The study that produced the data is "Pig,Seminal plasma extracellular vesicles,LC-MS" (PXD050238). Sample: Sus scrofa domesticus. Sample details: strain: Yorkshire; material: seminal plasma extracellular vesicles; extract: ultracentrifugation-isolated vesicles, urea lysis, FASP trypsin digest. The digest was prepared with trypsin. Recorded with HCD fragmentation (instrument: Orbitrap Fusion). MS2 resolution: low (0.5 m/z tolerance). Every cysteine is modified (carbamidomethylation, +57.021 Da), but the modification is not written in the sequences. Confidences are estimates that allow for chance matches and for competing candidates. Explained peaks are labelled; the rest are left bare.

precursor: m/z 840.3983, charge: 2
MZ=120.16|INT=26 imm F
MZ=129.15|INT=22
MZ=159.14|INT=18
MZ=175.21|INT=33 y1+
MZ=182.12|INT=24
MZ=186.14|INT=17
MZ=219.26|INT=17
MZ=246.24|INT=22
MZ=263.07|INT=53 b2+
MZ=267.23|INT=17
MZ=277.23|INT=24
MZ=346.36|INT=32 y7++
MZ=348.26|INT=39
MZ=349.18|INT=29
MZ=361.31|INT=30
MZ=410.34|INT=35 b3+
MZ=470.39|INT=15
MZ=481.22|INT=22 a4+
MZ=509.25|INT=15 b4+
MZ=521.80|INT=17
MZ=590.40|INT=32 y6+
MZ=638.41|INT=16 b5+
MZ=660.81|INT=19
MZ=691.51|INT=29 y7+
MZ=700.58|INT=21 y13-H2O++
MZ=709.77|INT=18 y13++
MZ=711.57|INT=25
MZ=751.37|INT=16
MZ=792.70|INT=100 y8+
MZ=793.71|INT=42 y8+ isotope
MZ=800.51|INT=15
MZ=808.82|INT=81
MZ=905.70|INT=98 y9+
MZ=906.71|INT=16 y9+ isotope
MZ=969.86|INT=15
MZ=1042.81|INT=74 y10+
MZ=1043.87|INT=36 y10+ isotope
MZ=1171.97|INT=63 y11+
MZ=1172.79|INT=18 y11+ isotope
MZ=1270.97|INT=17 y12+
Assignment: DM(ox)FVEHLTTGMAGVR, probability 99%
Matched intensity: 63% | Cleavages seen: 9 of 14 | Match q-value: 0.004 | Protein match: Epididymis-specific alpha-mannosidase (MAN2B2, Q28949) | Protein positions: 424-438 | Protein's organism: Sus scrofa | Measured neutral mass: 1678.782 Da